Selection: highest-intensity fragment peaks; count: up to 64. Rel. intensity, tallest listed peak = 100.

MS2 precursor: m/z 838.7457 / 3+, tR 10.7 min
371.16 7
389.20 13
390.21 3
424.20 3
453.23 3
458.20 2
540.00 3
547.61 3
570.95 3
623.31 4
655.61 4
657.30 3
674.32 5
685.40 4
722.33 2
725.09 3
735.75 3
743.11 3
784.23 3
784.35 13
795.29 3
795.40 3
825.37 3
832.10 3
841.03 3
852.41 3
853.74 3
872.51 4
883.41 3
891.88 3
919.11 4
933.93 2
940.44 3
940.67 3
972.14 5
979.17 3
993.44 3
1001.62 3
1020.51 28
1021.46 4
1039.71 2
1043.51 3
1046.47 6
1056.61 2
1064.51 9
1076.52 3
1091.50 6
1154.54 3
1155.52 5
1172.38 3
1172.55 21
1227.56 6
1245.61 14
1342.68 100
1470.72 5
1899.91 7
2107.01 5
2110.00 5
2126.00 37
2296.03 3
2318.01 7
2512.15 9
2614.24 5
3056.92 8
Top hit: SSTLPQTGGSQQPPQPQQAYSQKA
Estimated confidence: fairly confident
Modifications: none
Molecular formula: C106H168N32O39
Calculated monoisotopic mass: 2513.2146 Da
Mass error: +0.2 ppm
Intensity explained: 53%
Cleavages seen: 6 of 23
Order taken from the database: S1-L4, P5-Q11, P14-Q15, P16-Q17, Q18-A24
Annotated peaks: 795.40: y7, 1020.51: y9, 1245.61: y11, 623.31: y11(2+), 1342.68: y12, 1470.72: y13, 2126.00: y20, 1172.55: b12, 389.20: y7-H2O(2+), 453.23: y8-H2O(2+), 1154.54: b12-H2O, 1155.52: b12-NH3

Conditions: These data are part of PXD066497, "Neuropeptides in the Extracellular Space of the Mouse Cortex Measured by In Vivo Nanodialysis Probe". Organism of origin: Mus musculus. Protease digestion: not performed. Spectra were acquired on timsTOF Pro.